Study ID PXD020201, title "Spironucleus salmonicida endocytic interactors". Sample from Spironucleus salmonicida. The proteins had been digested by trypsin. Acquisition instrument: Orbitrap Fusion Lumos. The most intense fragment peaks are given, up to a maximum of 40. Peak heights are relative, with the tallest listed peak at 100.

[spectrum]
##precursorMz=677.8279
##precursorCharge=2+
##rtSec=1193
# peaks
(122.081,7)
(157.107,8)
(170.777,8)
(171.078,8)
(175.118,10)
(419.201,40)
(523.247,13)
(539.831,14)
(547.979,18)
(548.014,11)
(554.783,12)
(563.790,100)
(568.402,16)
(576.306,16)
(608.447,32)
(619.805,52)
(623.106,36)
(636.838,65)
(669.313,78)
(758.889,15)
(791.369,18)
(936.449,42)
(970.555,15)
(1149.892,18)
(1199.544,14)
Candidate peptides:
#1 RFDSGVEQFNR, 90%
Molecular formula: C58H87N19O19 | Error: -1.0 ppm | Share of listed intensity explained: 30% | Bonds covered: 3 of 10 | Order not shown by the fragments: R1-D3, S4-E7, Q8-N10
Ions assigned:
| m/z | ion |
|---|---|
| 157.107 | y1-H2O |
| 175.118 | y1 |
| 419.201 | b3 |
| 669.313 | precursor-NH3²⁺ |
| 791.369 | b7 |
| 936.449 | y8 |